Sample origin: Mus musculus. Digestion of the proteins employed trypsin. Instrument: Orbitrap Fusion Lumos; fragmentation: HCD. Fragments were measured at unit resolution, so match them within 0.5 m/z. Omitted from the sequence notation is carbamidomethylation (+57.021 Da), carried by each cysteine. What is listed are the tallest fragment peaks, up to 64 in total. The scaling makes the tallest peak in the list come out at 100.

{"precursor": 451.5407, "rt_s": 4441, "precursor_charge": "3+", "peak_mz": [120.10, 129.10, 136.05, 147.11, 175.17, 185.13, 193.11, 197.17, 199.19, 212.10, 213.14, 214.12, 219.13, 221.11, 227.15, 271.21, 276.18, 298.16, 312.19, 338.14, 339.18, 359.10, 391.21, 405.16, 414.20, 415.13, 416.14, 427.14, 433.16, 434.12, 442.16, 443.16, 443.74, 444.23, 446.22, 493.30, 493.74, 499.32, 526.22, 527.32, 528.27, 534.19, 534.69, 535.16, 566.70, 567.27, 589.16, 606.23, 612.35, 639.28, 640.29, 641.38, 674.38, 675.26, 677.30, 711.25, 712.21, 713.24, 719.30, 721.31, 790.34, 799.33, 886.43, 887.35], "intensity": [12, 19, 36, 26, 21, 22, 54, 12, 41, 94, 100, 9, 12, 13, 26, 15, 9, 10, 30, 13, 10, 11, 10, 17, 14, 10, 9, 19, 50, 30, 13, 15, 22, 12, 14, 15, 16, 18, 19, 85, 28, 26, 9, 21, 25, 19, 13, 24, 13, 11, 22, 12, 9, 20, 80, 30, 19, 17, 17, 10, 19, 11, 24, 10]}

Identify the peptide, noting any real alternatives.
1) GYM(ox)VSCLVDHR - 99%

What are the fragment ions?
193.11,a2
136.05,immonium Y
312.19,y2
566.70,y9 2+
886.43,y7
443.74,y7 2+
175.17,y1
427.14,y3
526.22,y4
493.30,y8 2+
414.20,b7 2+
221.11,b2
639.28,y5
799.33,y6
887.35,y7 M+1